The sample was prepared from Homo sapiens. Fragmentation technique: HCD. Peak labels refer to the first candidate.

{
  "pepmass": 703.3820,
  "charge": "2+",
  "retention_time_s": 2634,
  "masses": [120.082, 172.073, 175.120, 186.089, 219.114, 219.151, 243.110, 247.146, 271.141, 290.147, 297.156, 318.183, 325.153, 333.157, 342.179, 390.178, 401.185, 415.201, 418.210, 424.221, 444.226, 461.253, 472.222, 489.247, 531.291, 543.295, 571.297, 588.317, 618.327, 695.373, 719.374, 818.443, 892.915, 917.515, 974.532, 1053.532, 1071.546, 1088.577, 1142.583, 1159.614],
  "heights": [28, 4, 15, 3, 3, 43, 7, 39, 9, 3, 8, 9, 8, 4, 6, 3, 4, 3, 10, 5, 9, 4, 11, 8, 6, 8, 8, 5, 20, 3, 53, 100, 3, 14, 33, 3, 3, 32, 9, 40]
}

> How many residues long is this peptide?
13 amino acid residues.

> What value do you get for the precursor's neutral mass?
1404.749 Da, where the mass equals 2 times (m/z − 1.00728).

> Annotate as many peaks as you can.
y1 175.120; y2 290.147; y3 418.210; y4 531.291; y5 618.327; y6 719.374; y7 818.443; y8 917.515; y9 974.532; y10 1088.577; y11 1159.614; b2 247.146; b3 318.183; b5 489.247; b6 588.317; y3-NH3 401.185; y10-NH3 1071.546; y11-NH3 1142.583; b4-NH3 415.201; b5-NH3 472.222; b6-NH3 571.297; a2 219.151; a5 461.253; internal NG 172.073; internal AN 186.089; internal FA 219.114; internal ANG 243.110; internal NGV 271.141; internal FAN 333.157; internal ANGV 342.179; internal FANG 390.178; immonium F 120.082

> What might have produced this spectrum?
VFANGVVTSIQDR
Match confidence: 0.99

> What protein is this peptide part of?
ADP-ribosylation factor GTPase-activating protein 3 (ARFGAP3, Q9NP61), residues 501 to 513.